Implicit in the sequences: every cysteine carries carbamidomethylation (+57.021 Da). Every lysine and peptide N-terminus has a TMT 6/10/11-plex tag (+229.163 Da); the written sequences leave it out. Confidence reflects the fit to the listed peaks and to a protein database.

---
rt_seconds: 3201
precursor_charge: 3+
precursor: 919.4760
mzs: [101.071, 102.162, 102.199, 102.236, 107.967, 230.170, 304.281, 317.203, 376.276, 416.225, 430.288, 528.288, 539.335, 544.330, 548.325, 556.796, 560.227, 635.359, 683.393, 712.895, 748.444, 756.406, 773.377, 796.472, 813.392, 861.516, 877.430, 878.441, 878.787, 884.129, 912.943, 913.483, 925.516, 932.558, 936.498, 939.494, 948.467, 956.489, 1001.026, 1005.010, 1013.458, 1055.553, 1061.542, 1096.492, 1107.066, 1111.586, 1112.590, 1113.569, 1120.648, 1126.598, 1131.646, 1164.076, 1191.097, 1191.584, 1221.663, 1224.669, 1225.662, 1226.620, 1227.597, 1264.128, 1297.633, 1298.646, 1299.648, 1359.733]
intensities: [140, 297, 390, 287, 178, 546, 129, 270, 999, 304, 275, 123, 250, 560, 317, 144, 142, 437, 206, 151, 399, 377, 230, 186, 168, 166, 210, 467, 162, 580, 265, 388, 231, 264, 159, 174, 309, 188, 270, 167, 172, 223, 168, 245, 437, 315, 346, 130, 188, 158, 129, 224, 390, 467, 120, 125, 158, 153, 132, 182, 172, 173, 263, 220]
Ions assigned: -
Rank 1: unidentified
Measured neutral mass: 2755.406 Da

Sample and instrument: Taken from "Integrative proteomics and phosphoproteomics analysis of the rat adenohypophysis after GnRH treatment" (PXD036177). Source species: Rattus norvegicus. Peptides were generated by digestion with trypsin. Acquired on Q Exactive HF with HCD.